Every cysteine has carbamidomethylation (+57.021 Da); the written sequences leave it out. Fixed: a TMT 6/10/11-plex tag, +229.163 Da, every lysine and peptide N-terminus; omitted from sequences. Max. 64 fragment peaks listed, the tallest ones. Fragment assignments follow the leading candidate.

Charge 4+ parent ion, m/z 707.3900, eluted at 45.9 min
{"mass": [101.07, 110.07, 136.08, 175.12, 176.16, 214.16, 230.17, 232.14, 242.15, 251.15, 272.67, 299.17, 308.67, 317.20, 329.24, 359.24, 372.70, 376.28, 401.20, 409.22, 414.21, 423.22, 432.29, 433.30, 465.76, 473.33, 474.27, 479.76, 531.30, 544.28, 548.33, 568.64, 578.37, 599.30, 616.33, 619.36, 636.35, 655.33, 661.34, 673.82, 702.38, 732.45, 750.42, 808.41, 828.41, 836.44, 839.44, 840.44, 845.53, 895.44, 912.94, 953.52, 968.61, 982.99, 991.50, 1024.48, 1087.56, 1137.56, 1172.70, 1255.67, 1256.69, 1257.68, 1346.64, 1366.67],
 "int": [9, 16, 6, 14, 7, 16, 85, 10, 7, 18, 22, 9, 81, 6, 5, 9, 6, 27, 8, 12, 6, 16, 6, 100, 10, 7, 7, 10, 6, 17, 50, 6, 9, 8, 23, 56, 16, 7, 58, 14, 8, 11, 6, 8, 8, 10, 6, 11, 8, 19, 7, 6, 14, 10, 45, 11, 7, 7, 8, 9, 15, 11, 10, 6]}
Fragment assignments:
- 376.28: y1 +K
- 433.30: y2 +G
- 548.33: y3 +D
- 619.36: y4 +A
- 732.45: y5 +I
- 845.53: y6 +I
- 251.15: b2(2+) +RD
- 616.33: b3 +D
- 308.67: b3(2+)
- 372.70: b4(2+) +Q
- 423.22: b5(2+) +T
- 479.76: b6(2+) +L
- 1087.56: b7 +E
- 544.28: b7(2+)
- 1346.64: b10 +SGD
- 673.82: b10(2+)
- 568.64: b11(3+) +K
- 991.50: b13(2+) +YD
- 661.34: b13(3+)
- 531.30: y3-17
- 242.15: b2-18(2+)
- 599.30: b3-17
- 828.41: b5-17
- 414.21: b5-18(2+)
- 982.99: b13-17(2+)
- 636.35: DKY internal
- 101.07: immonium Q
- 136.08: immonium Y
- 230.17: tag ion
Rank 1: RDDQTLESGDKYDIIADGK, probability 0.90
Modified residues: only the fixed ones | Matched intensity: 68% | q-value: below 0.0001 | From protein: Titin (Ttn, A2ASS6) | Location: 14375-14393 | Taxon: Mus musculus | Order taken from the database: R1-D2, S8-D10, Y12-D13

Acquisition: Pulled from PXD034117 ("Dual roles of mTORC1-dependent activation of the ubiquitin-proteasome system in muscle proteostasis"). Taxonomy: Mus musculus. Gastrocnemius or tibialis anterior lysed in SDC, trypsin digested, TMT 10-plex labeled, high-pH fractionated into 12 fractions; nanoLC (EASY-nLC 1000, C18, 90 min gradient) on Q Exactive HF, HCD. The sample: material: skeletal muscle. The protease used was trypsin. Instrument for these spectra: Q Exactive HF.